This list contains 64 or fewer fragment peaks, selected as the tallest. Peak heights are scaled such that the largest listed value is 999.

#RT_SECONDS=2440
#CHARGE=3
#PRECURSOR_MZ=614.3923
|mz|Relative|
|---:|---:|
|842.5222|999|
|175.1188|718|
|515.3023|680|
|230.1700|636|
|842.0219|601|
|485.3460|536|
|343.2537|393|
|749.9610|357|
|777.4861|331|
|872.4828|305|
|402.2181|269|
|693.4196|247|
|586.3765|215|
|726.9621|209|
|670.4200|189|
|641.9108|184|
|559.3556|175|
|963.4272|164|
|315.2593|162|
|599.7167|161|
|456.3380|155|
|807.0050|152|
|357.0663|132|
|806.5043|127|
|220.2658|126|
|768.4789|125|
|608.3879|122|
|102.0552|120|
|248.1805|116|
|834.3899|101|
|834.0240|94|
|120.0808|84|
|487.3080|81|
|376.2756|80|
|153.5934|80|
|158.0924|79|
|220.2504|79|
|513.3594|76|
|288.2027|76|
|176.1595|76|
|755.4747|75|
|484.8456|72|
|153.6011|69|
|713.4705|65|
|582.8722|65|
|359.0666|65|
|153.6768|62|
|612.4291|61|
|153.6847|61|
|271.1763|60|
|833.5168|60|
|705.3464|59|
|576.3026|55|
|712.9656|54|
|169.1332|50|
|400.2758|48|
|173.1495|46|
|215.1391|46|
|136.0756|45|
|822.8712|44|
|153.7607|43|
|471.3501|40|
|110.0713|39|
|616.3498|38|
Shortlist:
- [TMT6plex]-ILGVK[TMT6plex]PSEGLTIR (prob. 99%)
PTMs: a TMT 6/10/11-plex tag on the N-terminus and a TMT 6/10/11-plex tag on K5; Elemental formula: C78[13C]8H151N19[15N]2O22; Calculated mass: 1840.1552 Da; Precursor error: -0.1 ppm; Share of listed intensity explained: 50%; Protein: General secretion pathway protein GspE (DQK91_08705, A0A6P1ZHJ6); Residues: 496-508; Protein's organism: Oceanidesulfovibrio marinus
Annotated peaks: 102.0552 [immonium E], 158.0924 [y1-NH3], 175.1188 [y1], 215.1391 [int LT], 230.1700 [tag ion], 271.1763 [y2-NH3], 288.2027 [y2], 315.2593 [a1], 343.2537 [b1], 456.3380 [b2], 485.3460 [b5^2+], 513.3594 [b3], 559.3556 [y5], 608.3879 [parent-H2O^3+], 612.4291 [b4], 641.9108 [b8^2+], 670.4200 [b9^2+], 693.4196 [y11^2+], 726.9621 [b10^2+], 749.9610 [y12^2+], 768.4789 [b11-H2O^2+], 777.4861 [b11^2+], 834.0240 [b12^2+], 872.4828 [y8]

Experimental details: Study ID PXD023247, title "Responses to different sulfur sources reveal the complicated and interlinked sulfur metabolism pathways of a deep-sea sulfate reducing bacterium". Species sampled: Oceanidesulfovibrio marinus. Sample details: run type: fraction series; strain: CS1; material: cells. Protease: trypsin. Fragmentation by HCD; spectra measured on Q Exactive Plus.